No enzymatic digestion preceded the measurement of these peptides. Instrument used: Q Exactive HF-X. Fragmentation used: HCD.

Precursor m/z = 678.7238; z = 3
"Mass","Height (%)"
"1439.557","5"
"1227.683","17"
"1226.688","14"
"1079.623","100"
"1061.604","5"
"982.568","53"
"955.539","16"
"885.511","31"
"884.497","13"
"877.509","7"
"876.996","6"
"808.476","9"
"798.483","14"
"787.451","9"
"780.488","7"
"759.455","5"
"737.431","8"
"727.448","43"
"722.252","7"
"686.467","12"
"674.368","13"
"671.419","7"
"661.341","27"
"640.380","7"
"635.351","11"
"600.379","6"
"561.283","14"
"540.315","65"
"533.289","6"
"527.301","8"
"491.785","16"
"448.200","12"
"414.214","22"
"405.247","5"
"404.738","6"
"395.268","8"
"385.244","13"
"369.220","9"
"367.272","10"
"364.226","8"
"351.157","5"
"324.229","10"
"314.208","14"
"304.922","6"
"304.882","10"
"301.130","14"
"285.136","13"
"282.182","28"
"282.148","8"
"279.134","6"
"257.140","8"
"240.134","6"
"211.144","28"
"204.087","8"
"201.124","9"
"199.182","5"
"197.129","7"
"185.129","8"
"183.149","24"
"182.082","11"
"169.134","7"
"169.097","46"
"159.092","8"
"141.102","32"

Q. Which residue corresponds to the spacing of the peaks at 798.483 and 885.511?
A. The two peaks differ by 87.028; this matches serine (S), residue mass 87.032.

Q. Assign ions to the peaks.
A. y7 727.448, y7++ 364.226, y8 +A 798.483, y9 +S 885.511, y10 +P 982.568, y10++ 491.785, y11 +P 1079.623, y11++ 540.315, y12 +F 1226.688, y16++ 876.996, b2 +AP 169.097, b3 +L 282.182, b4 +I 395.268, b6 +LY 671.419, b7 +H 808.476, b7++ 404.738, b8 +F 955.539, y11-H2O 1061.604, a2 141.102, a4 367.272, internal PL-CO 183.149, internal AL 185.129, internal PL 211.144, internal HF-CO 257.140, internal HF 285.136, internal YH 301.130, internal PLI 324.229, internal LYH 414.214, internal YHF 448.200, internal ILYH 527.301, internal LYHF 561.283, internal PLILY 600.379, internal PLILYH 737.431, y12 isotope 1227.683

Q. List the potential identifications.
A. APLILYHFPPSAPSRAALL (high)

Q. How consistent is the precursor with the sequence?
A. theoretical_mz=678.7227; error=+1.6 ppm.